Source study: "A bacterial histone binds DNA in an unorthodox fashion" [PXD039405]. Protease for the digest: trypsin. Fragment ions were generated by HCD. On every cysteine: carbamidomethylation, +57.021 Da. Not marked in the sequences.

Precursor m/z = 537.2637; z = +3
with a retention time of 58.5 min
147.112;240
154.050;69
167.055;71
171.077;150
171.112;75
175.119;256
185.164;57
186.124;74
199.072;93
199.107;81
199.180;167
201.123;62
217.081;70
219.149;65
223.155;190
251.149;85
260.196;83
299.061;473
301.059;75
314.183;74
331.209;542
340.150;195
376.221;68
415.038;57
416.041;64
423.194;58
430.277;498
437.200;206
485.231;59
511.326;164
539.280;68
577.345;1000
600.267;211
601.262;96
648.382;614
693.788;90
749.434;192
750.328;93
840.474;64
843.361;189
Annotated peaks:
y1 +R 175.119
y3 +GV 331.209
y4 +V 430.277
y5 +F 577.345
y6 +A 648.382
y7 +T 749.434
b2 +ES 217.081
y3-NH3 314.183
b2-H2O 199.072
b5-H2O 485.231
b6-H2O 600.267
GK internal 186.124
Top hit: ESGKTDQDTAFVGVR, probability 99%
Chemical formula: C67H108N20O26; Calculated mass: 1608.7744 Da; Mass error: -3.2 ppm; Matched intensity: 52%; Cleavages seen: 7 of 14; Taxon: Bdellovibrio bacteriovorus; Order not fixed by the main ion series: E1-S2, G3-D8, G13-V14